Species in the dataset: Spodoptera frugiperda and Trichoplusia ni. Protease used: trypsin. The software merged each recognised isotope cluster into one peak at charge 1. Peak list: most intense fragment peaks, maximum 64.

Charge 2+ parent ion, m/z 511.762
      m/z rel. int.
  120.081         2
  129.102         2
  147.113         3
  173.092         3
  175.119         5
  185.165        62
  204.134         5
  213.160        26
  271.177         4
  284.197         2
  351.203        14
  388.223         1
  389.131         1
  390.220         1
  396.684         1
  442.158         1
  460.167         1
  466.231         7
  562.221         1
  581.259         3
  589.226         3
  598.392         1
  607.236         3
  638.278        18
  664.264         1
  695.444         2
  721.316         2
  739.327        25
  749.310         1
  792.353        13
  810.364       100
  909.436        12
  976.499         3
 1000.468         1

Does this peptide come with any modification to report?
No, there is none to report.

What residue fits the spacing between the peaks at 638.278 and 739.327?
Subtraction gives 101.049, which matches the residue mass of threonine (T) (101.048).

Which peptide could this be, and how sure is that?
LVATGDDFGK
Confidence: very high, 99%

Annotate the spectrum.
120.081 → immonium F
129.102 → y1-H2O+
147.113 → y1+
173.092 → internal AT
185.165 → a2+
204.134 → y2+
213.160 → b2+
284.197 → b3+
351.203 → y3+
389.131 → internal TGDD
396.684 → y8-H2O++
466.231 → y4+
581.259 → y5+
638.278 → y6+
721.316 → y7-H2O+
739.327 → y7+
792.353 → y8-H2O+
810.364 → y8+
909.436 → y9+

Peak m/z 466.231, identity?
Assignment for m/z 466.231: y4+, i.e. the last 4 residues (DFGK), charge 1+.

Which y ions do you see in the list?
y1, y2, y3, y4, y5, y6, y7, y8 and y9.

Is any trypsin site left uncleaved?
Zero.

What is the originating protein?
Echinoderm microtubule-associated protein-like 2 isoform X1 (LOC118267389, A0A9R0DNC3, Spodoptera frugiperda), residues 819 to 828 (not unique: other genes encoding it, 2).